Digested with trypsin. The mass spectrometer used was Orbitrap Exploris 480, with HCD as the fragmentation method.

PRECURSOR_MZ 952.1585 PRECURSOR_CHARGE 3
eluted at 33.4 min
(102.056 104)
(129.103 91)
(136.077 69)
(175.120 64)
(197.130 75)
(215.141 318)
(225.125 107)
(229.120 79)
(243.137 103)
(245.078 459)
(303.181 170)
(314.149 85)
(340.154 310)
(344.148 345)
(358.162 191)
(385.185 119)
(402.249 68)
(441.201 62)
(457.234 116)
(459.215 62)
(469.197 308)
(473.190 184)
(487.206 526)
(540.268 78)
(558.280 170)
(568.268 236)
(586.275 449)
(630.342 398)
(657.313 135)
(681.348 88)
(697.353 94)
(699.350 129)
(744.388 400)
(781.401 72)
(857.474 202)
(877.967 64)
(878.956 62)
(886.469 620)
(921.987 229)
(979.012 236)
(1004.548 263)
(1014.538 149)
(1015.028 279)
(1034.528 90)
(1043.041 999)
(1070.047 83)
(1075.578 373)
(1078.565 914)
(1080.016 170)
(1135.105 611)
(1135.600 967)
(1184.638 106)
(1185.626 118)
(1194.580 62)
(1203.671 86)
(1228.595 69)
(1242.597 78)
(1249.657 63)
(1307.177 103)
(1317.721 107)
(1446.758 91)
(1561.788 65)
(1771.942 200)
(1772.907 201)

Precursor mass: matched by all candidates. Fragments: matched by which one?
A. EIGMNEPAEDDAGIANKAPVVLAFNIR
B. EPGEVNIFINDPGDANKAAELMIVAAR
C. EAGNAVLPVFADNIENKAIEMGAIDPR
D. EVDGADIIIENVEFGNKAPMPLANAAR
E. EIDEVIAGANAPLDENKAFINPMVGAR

Result: E, EIDEVIAGANAPLDENKAFINPMVGAR.

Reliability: very strong
Ions assigned:
- y1, 175.120
- y3, 303.181
- y4, 402.249
- y6, 630.342
- y7, 744.388
- y8, 857.474
- y9, 1004.548
- y10, 1075.578
- y11, 1203.671
- y12, 1317.721
- y13, 1446.758
- y14, 1561.788
- y14 2+, 781.401
- y16, 1771.942
- y16 2+, 886.469
- y17 2+, 921.987
- y18 2+, 979.012
- y19 2+, 1014.538
- y20 2+, 1043.041
- y21 2+, 1078.565
- y22 2+, 1135.105
- y23 2+, 1184.638
- b2, 243.137
- b3, 358.162
- b4, 487.206
- b5, 586.275
- b6, 699.350
- y16-NH3 2+, 877.967
- y20-NH3 2+, 1034.528
- y21-NH3 2+, 1070.047
- b2-H2O, 225.125
- b3-H2O, 340.154
- b4-H2O, 469.197
- b5-H2O, 568.268
- b6-H2O, 681.348
- a1, 102.056
- a2, 215.141
- a4, 459.215
- a5, 558.280
- int(ID), 229.120
- int(DE), 245.078
- int(AGAN), 314.149
- int(DEV), 344.148
- int(IDEV), 457.234
- int(PLDENK), 697.353
- y22 2+ isotope, 1135.600